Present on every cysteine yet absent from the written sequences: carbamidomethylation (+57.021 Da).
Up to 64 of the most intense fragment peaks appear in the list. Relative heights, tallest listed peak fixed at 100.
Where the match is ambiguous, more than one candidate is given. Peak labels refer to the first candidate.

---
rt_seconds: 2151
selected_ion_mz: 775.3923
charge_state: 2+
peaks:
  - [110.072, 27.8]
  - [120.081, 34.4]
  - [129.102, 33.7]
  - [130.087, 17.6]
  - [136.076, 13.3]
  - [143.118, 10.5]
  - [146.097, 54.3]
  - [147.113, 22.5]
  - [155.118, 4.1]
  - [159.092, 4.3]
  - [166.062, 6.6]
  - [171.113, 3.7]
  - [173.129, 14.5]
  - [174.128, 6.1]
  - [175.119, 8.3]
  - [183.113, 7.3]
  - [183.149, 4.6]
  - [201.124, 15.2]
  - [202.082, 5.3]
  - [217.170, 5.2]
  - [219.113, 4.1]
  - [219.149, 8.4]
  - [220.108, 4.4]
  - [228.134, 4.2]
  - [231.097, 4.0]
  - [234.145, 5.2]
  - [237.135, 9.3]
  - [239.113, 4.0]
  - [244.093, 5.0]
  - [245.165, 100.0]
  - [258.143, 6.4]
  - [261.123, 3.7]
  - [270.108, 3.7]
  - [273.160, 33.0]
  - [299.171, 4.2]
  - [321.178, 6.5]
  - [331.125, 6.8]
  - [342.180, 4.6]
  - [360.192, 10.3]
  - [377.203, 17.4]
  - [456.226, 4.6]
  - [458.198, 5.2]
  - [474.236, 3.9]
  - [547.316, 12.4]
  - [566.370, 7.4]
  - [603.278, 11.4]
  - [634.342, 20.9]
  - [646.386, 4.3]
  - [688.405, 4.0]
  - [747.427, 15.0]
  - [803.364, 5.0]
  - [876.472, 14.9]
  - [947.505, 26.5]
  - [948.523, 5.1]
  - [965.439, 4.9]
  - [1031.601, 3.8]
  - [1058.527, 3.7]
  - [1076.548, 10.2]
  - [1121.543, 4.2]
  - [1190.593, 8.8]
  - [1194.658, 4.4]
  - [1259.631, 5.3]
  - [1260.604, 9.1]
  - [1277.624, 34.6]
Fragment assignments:
147.113 → y1
377.203 → y3
634.342 → y6
747.427 → y7
876.472 → y8
947.505 → y9
1076.548 → y10
1190.593 → y11
1277.624 → y12
273.160 → b2
360.192 → b3
474.236 → b4
603.278 → b5
803.364 → b7
129.102 → y1-H2O
130.087 → y1-NH3
258.143 → y2-H2O
1260.604 → y12-NH3
342.180 → b3-H2O
456.226 → b4-H2O
245.165 → a2
143.118 → int. GI-CO
171.113 → int. GI
173.129 → int. LS-CO
183.113 → int. LS-H2O
201.124 → int. LS
202.082 → int. SN
231.097 → int. TE
244.093 → int. NE
331.125 → int. SNE
120.081 → imm F
Plausible peptides:
#1 (+26.02)-VFSNEAELSGITEK (75%)
#2 another sequence or form (25%)
Observed mass: 1548.770 Da

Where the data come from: The sample originates from Ursus arctos arctos. Experimental condition: material: blood plasma (EDTA); extract: 50K MWCO filter permeate. The proteins had been digested by trypsin. Fragmentation was carried out by HCD, with Q Exactive HF as the instrument.